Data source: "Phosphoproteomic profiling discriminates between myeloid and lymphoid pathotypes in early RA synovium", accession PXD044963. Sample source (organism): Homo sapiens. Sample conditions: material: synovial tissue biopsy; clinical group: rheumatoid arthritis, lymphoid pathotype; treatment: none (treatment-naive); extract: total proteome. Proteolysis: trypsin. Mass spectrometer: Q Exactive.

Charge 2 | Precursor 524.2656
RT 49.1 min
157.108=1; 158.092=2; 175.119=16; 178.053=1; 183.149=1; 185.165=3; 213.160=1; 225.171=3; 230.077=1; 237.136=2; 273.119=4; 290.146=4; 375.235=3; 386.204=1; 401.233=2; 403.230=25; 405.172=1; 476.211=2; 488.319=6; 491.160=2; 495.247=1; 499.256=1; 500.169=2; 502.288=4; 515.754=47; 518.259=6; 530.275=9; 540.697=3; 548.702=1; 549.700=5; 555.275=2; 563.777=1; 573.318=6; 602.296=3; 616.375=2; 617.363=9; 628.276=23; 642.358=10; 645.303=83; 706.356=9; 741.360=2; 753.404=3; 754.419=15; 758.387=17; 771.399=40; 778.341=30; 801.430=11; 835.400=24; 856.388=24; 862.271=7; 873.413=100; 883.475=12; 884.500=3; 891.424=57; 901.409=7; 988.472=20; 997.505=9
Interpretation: RLMEDLDR, near certain
Formula: C42H74N14O15S; Monoisotopic mass: 1046.5179 Da; Backbone bonds with an ion: 7 of 7; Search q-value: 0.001; Taxon: Homo sapiens; Precursor neutral mass: 1046.517 Da; Termini: one end was not made by the enzyme; Order not fixed by the main ion series: none
Ion assignments:
y1-H2O	157.108
y1-NH3	158.092
y1	175.119
y2-NH3	273.119
y2	290.146
y3-NH3	386.204
b3	401.233
y3	403.230
precursor-NH3++	515.754
y4	518.259
b4	530.275
b5-NH3	628.276
b5	645.303
b6-NH3	741.360
b6	758.387
y6	778.341
b7-NH3	856.388
b7	873.413
y7	891.424